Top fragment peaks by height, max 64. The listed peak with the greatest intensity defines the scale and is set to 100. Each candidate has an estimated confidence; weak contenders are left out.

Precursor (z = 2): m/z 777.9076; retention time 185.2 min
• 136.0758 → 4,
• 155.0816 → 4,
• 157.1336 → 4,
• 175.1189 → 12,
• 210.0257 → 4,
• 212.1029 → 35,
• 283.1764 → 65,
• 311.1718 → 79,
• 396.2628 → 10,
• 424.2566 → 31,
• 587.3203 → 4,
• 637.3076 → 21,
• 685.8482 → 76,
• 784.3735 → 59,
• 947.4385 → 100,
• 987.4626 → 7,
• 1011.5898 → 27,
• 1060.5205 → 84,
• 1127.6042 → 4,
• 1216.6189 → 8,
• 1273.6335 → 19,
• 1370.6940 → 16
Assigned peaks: 175.1189 -> y1 +R, 637.3076 -> y5, 784.3735 -> y6 +F, 947.4385 -> y7 +Y, 1060.5205 -> y8 +L, 1216.6189 -> y10 +GV, 1273.6335 -> y11 +G, 1370.6940 -> y12 +P, 685.8482 -> y12^2, 157.1336 -> a2, 155.0816 -> int. PG, 212.1029 -> int. PGG, 311.1718 -> int. PGGV, 424.2566 -> int. PGGVL, 587.3203 -> int. PGGVLY, 136.0758 -> immonium Y
Best candidate: LAPGGVLYFSNNFR (0.99)
Modifications: none
Calculated monoisotopic mass: 1553.7991 Da
Error: +1.0 ppm
Matched intensity: 83%
Bond coverage: 8 of 13
Protein match: Ribosomal RNA large subunit methyltransferase K/L (rlmL, Q88L39)
Position in protein: 676-689

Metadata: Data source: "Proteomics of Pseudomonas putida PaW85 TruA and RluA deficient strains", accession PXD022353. Organism: Pseudomonas putida KT2440. The sample: strain: PaW85 (KT2440 isogenic); material: whole cells; genotype: truA deletion; medium: M9 glucose + casamino acids; time: mid-log phase. The sample was digested using trypsin. Instrument of acquisition: LTQ Orbitrap XL.